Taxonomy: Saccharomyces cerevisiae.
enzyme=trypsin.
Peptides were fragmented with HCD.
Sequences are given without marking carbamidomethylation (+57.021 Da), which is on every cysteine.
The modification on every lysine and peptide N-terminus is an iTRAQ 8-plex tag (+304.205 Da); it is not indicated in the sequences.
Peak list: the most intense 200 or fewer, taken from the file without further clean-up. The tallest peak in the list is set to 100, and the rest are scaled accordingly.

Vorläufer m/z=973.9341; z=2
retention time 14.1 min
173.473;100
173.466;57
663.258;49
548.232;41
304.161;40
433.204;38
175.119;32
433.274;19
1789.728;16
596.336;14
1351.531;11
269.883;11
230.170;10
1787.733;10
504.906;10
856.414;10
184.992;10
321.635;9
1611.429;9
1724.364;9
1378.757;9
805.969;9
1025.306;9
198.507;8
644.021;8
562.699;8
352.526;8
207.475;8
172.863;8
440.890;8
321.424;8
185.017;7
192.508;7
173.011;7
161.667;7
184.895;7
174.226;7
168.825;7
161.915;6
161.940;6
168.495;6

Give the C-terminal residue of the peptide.
Arginine (R)

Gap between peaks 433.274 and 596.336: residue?
The residue mass of tyrosine (Y) is 163.063, which matches the gap of 163.062.

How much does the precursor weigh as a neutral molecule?
1945.854 Da, calculated as (m/z − 1.00728) × 2.

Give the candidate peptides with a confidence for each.
QYMEELADDDEER, probability 99%

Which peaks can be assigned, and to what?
[(175.119, "y1+"), (304.161, "y2+"), (433.204, "y3+"), (433.274, "b1+"), (548.232, "y4+"), (596.336, "b2+"), (663.258, "y5+"), (856.414, "b4+"), (1351.531, "y11+")]

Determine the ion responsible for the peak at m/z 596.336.
The peak at m/z 596.336 comes from b2+, that is, the first 2 residues (QY), charge 1+.